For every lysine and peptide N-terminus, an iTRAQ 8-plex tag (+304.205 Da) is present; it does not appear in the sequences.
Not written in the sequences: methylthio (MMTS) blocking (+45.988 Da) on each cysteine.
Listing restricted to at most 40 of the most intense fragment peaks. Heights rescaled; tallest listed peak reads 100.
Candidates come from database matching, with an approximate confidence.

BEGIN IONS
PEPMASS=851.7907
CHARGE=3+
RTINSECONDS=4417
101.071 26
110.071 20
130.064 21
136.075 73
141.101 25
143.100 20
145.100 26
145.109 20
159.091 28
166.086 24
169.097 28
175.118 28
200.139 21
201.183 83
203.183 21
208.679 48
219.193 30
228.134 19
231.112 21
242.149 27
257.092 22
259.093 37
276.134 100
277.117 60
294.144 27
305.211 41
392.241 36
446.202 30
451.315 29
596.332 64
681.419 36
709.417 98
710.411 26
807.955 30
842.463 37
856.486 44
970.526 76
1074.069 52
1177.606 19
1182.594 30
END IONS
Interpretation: SFGLFNPDKSPAYNIQF (prob. 99%)
PTMs: only the fixed ones
Formula: C106[13C]14H177N27[15N]2O32
Calculated mass: 2552.3525 Da
Precursor error: -0.9 ppm
Explained intensity: 65%
Bond coverage: 9 of 16
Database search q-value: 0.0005
Precursor neutral mass: 2552.350 Da
Annotation: 101.071: Imm-Q, 136.075: Imm-Y, 141.101: int PA-CO, 166.086: y1, 169.097: int PA, 200.139: int NI-CO, 228.134: int NI, 242.149: int IQ, 276.134: y2-H2O, 277.117: y2-NH3, 294.144: y2, 305.211: whole tag, 392.241: b1, 446.202: int PAYN, 596.332: b3, 681.419: a4, 709.417: b4, 807.955: b9++, 842.463: b10-H2O++, 856.486: b5, 970.526: b6, 1074.069: b14++

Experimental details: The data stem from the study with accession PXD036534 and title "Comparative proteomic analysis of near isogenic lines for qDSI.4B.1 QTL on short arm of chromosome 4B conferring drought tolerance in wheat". Organism: Triticum aestivum. Recorded for this sample: strain: near-isogenic line pair qDSI.4B.1-8; material: flag leaf; time: 7 days after anthesis; fraction: 8. Digestion was done with trypsin. Acquisition was done on Q Exactive HF.